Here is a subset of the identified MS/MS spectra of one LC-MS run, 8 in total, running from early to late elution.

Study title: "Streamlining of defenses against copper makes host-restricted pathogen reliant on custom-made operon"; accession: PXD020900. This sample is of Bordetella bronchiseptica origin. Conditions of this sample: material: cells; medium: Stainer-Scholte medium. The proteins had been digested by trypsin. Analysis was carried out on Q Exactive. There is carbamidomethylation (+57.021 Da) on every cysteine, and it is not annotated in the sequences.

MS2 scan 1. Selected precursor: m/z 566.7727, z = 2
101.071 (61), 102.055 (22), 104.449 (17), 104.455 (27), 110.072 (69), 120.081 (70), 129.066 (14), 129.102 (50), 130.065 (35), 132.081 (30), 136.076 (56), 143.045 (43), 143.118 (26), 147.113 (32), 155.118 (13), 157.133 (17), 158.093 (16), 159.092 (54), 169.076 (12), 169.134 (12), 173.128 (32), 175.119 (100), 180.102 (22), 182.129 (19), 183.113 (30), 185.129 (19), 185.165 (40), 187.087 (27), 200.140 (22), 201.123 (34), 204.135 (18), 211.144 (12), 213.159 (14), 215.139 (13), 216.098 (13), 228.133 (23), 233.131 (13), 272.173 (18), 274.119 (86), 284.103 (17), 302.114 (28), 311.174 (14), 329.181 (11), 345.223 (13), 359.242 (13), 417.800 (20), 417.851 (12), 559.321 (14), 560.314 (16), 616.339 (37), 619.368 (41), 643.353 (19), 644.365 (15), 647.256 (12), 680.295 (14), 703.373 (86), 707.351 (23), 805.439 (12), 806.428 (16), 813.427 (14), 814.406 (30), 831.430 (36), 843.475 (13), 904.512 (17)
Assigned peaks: 175.119 [y(1)], 359.242 [y(3)], 559.321 [y(5)], 616.339 [y(6)], 703.373 [y(7)], 831.430 [y(8)], 302.114 [b(2)], 158.093 [y(1)-17], 813.427 [y(8)-18], 814.406 [y(8)-17], 284.103 [b(2)-18], 274.119 [a(2)], 216.098 [int(SGA)], 101.071 [imm(Q)], 102.055 [imm(E)], 159.092 [imm(W)]
Candidate: DWQSGAELAR (0.99)

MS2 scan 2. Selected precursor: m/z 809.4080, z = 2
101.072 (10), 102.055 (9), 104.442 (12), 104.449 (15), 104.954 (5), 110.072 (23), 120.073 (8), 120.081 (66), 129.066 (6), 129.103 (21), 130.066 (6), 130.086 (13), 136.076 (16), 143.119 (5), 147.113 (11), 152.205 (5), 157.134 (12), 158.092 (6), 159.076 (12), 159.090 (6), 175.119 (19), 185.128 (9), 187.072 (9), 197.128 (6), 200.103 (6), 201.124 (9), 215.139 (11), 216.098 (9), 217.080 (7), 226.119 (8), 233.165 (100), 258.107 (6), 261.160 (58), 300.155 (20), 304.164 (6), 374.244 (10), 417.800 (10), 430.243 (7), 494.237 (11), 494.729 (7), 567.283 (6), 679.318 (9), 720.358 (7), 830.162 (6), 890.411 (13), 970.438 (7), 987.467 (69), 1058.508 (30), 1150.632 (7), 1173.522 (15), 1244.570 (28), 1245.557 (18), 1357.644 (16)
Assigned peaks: 175.119 [y(1)], 567.283 [y(4)], 890.411 [y(7)], 987.467 [y(8)], 494.237 [y(8)^2], 1058.508 [y(9)], 1173.522 [y(10)], 1244.570 [y(11)], 1357.644 [y(12)], 679.318 [y(12)^2], 261.160 [b(2)], 374.244 [b(3)], 158.092 [y(1)-17], 970.438 [y(8)-17], 233.165 [a(2)], 157.134 [int(IA-28)], 159.076 [int(AD-28)], 185.128 [int(IA)], 187.072 [int(AD)], 226.119 [int(APG)], 258.107 [int(EQ)], 300.155 [int(IAD)], 101.072 [imm(Q)], 102.055 [imm(E)], 110.072 [imm(H)], 120.081 [imm(F)], 136.076 [imm(Y)]
Candidate: FIIADAPGHEQYTR (0.99)

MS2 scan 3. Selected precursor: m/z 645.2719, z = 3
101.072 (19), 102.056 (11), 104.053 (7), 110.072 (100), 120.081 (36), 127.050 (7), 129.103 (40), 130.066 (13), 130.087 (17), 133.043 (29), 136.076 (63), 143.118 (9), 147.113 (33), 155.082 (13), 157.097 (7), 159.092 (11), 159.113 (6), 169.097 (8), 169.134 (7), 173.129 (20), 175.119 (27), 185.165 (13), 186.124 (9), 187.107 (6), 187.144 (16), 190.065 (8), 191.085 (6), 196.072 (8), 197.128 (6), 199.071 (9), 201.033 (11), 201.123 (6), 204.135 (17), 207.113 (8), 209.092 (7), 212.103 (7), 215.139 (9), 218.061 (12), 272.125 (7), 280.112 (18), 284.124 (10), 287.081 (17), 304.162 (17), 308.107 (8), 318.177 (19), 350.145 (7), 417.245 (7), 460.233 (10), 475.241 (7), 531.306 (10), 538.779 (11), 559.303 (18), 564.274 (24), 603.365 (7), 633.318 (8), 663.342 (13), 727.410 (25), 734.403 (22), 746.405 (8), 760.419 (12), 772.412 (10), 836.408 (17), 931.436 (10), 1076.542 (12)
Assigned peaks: 147.113 [y(1)], 204.135 [y(2)], 318.177 [y(4)], 417.245 [y(5)], 727.410 [y(8)], 1076.542 [y(11)], 538.779 [y(11)^2], 218.061 [b(2)], 129.103 [y(1)-18], 130.087 [y(1)-17], 186.124 [y(2)-18], 187.107 [y(2)-17], 190.065 [a(2)], 350.145 [int(PDH)], 104.053 [imm(M)], 110.072 [imm(H)], 120.081 [imm(F)], 133.043 [imm(C(cam))]
Candidate: GCCFSMDPDHPNVVGGGK (0.90)

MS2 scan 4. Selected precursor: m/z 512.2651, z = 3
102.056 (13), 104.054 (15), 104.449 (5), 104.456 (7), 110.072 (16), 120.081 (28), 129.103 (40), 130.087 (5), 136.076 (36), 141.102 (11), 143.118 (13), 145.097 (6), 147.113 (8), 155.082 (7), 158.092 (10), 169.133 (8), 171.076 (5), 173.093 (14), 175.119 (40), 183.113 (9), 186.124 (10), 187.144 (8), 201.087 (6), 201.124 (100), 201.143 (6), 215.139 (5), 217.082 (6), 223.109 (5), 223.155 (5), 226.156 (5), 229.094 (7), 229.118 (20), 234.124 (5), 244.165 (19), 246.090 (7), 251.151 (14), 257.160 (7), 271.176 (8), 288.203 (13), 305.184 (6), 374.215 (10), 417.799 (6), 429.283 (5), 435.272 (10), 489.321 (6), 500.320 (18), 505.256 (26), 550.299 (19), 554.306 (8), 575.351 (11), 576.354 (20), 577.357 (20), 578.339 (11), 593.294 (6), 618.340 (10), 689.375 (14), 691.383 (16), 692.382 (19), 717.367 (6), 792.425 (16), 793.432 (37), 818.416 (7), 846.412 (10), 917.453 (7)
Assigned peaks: 175.119 [y(1)], 374.215 [y(3)], 505.256 [y(4)], 618.340 [y(5)], 689.375 [y(6)], 818.416 [y(7)], 554.306 [b(5)], 717.367 [b(6)], 846.412 [b(7)], 917.453 [b(8)], 158.092 [y(1)-17], 102.056 [imm(E)], 104.054 [imm(M)], 136.076 [imm(Y)]
Candidate: RPNVSYEALMQAR (0.99)

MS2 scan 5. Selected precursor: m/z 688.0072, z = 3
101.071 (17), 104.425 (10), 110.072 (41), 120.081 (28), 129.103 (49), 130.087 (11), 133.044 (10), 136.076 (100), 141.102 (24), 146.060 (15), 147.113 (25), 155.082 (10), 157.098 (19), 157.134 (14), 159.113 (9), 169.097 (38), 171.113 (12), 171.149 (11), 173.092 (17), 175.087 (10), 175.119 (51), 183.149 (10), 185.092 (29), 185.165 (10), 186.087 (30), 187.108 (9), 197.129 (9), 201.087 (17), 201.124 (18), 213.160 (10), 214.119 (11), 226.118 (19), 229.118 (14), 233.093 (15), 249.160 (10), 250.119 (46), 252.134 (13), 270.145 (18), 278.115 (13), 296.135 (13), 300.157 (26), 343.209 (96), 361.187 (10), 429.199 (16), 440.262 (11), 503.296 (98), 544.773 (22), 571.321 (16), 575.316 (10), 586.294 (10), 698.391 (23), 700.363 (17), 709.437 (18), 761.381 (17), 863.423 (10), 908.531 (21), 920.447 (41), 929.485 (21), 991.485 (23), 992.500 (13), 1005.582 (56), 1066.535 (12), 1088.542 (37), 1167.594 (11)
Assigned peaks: 175.119 [y(1)], 929.485 [y(9)], 1066.535 [y(10)], 1167.594 [y(11)], 278.115 [b(2)], 586.294 [b(6)-18], 250.119 [a(2)], 214.119 [int(GGV)], 296.135 [int(THG)], 101.071 [imm(Q)], 110.072 [imm(H)], 136.076 [imm(Y)]
Candidate: NYGGVIYQTHGAANNDVLR (0.90)

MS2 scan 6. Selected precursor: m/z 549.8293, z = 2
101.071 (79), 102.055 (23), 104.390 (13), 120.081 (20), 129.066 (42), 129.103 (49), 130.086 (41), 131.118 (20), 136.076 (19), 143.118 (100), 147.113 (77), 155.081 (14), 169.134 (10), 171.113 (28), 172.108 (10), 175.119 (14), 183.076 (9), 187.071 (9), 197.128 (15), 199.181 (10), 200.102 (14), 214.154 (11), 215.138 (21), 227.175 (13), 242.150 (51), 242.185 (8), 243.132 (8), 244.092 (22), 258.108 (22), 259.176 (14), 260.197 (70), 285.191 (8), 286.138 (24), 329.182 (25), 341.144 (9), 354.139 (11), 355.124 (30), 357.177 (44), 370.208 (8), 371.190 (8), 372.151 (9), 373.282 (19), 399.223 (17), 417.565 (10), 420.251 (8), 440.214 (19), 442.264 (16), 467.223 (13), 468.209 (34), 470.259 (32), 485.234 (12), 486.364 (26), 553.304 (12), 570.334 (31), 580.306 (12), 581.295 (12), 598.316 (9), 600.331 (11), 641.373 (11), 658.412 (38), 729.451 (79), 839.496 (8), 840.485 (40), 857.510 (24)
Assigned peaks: 147.113 [y(1)], 260.197 [y(2)], 373.282 [y(3)], 486.364 [y(4)], 658.412 [y(6)], 729.451 [y(7)], 857.510 [y(8)], 129.066 [b(2)], 242.150 [b(3)], 370.208 [b(4)], 129.103 [y(1)-18], 130.086 [y(1)-17], 242.185 [y(2)-18], 839.496 [y(8)-18], 840.485 [y(8)-17], 420.251 [y(8)-18^2], 101.071 [a(2)], 214.154 [a(3)], 143.118 [int(GI-28)], 171.113 [int(GI)], 172.108 [int(QA-28)], 199.181 [int(LI-28)], 200.102 [int(QA)], 227.175 [int(LI)], 244.092 [int(AGD)], 286.138 [int(GDL)], 357.177 [int(AGDL)], 372.151 [int(QAGD)], 399.223 [int(GDLI)]
Candidate: AGIQAGDLIIK (0.99)

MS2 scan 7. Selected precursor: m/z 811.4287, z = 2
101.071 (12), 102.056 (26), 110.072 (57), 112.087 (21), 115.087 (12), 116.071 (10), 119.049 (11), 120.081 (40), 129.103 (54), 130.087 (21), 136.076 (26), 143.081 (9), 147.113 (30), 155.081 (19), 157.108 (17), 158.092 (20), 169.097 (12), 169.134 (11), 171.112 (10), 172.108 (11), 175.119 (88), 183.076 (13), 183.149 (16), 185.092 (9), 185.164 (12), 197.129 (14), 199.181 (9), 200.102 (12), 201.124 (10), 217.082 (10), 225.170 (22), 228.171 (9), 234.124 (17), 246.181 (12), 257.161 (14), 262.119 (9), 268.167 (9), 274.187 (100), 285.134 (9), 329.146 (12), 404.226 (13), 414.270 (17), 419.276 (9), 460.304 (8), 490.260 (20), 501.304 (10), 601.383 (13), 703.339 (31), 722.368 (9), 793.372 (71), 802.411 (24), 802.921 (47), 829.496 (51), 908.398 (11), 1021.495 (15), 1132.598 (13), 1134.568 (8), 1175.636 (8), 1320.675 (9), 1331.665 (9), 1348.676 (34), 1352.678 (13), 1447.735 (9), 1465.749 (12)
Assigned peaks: 175.119 [y(1)], 274.187 [y(2)], 490.260 [y(4)], 793.372 [y(7)], 908.398 [y(8)], 1021.495 [y(9)], 1134.568 [y(10)], 1352.678 [y(12)], 1465.749 [y(13)], 601.383 [b(5)], 829.496 [b(7)], 1132.598 [b(10)], 1348.676 [b(12)], 1447.735 [b(13)], 157.108 [y(1)-18], 158.092 [y(1)-17], 257.161 [y(2)-17], 1331.665 [b(12)-17], 1320.675 [a(12)], 802.921 [precursor-17^2], 217.082 [int(SE)], 102.056 [imm(E)], 112.087 [imm(R-17)], 120.081 [imm(F)]
Candidate: RLAFLLDSSESEVR (0.99)

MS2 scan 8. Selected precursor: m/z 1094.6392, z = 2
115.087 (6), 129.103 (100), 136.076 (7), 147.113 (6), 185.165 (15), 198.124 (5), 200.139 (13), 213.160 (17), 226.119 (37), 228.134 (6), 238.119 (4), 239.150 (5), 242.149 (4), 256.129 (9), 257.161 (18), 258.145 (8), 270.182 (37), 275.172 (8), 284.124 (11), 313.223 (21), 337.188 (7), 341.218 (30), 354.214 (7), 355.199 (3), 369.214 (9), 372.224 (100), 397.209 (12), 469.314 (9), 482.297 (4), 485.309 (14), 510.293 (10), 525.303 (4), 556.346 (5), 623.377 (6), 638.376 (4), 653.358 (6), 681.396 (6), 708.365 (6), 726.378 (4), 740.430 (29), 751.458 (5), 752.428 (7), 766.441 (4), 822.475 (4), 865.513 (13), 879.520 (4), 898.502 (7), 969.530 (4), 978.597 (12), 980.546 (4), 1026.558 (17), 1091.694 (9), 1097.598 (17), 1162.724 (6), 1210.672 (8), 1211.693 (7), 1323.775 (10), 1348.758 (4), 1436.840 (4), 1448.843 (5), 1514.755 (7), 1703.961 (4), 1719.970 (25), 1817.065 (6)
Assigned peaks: 147.113 [y(1)], 275.172 [y(2)], 372.224 [y(3)], 485.309 [y(4)], 556.346 [y(5)], 740.430 [y(7)], 898.502 [y(9)], 969.530 [y(10)], 1026.558 [y(11)], 1097.598 [y(12)], 1210.672 [y(13)], 1323.775 [y(14)], 1436.840 [y(15)], 1719.970 [y(18)], 213.160 [b(2)], 270.182 [b(3)], 341.218 [b(4)], 469.314 [b(5)], 681.396 [b(7)], 752.428 [b(8)], 865.513 [b(9)], 978.597 [b(10)], 1091.694 [b(11)], 1162.724 [b(12)], 1448.843 [b(16)], 1703.961 [b(19)], 1817.065 [b(20)], 129.103 [y(1)-18], 257.161 [y(2)-18], 258.145 [y(2)-17], 354.214 [y(3)-18], 355.199 [y(3)-17], 185.165 [a(2)], 313.223 [a(4)], 198.124 [int(PQ-28)], 200.139 [int(AK)], 226.119 [int(PQ)], 228.134 [int(VGA)], 238.119 [int(GTP-18)], 242.149 [int(IAG)], 256.129 [int(GTP)], 284.124 [int(PDA)], 369.214 [int(PSAL)], 397.209 [int(PDAI)], 510.293 [int(PDAIL)], 623.377 [int(PDAILI)]
Candidate: LVGAKPDAILIAGAGTPSALPQK (0.99)